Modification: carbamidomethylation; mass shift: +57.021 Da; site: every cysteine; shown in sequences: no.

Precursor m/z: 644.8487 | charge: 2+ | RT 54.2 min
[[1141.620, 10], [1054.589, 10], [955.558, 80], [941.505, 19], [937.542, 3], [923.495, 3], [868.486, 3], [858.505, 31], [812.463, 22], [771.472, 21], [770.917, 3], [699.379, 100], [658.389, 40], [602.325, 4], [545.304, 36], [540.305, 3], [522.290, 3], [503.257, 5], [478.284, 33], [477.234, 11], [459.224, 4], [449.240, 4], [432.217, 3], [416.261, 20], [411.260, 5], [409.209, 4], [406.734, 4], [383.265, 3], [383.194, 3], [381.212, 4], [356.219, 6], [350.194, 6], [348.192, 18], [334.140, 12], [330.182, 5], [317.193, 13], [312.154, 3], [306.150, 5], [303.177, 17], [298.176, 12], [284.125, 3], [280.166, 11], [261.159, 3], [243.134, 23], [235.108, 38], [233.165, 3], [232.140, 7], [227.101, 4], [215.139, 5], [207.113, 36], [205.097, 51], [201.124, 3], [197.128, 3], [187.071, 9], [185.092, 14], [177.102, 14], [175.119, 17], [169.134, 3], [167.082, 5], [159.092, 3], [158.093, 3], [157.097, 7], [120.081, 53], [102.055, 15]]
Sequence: FGEPSLLEIAGR
Estimated probability: 0.99
PTMs: none; Formula: C58H93N15O18; Calculated mass: 1287.6823 Da; Precursor error: +0.4 ppm; Matched intensity: 62%; Cleavages seen: 11 of 11; From protein: Dienelactone hydrolase domain-containing protein (FRAAL1029, Q0RRX1); Position in protein: 149-160; Organism: Frankia alni; Neutral mass: 1287.683 Da; Residues whose order the peaks leave open: none
Ion assignments:
102.055  E immonium
120.081  F immonium
157.097  internal PS-CO
158.093  y1-NH3
167.082  internal PS-H2O
175.119  y1
177.102  a2
185.092  internal PS
187.071  internal GE
201.124  internal SL
205.097  b2
215.139  internal LE-CO
227.101  internal EP
232.140  y2
243.134  internal LE
280.166  internal PSL-H2O
284.125  internal GEP
298.176  internal PSL
303.177  y3
334.140  b3
356.219  internal LLE
411.260  internal PSLL
416.261  y4
478.284  y9^2+
540.305  internal PSLLE
545.304  y5
658.389  y6
771.472  y7
858.505  y8
937.542  y9-H2O
955.558  y9
1141.620  y11
Another precursor seems to contribute: SFLELPVADAAR (2+, m/z 644.85): b2 235.108, y3 317.193, b3 348.192, y4 432.217, b4 477.234, y5 503.257, y6 602.325, y7 699.379, y8 812.463, y9 941.505, y10 1054.589

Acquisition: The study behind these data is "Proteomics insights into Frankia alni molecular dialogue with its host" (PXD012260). Sample: Frankia alni ACN14a. Digestion protease: trypsin. The mass spectrometer was Q Exactive.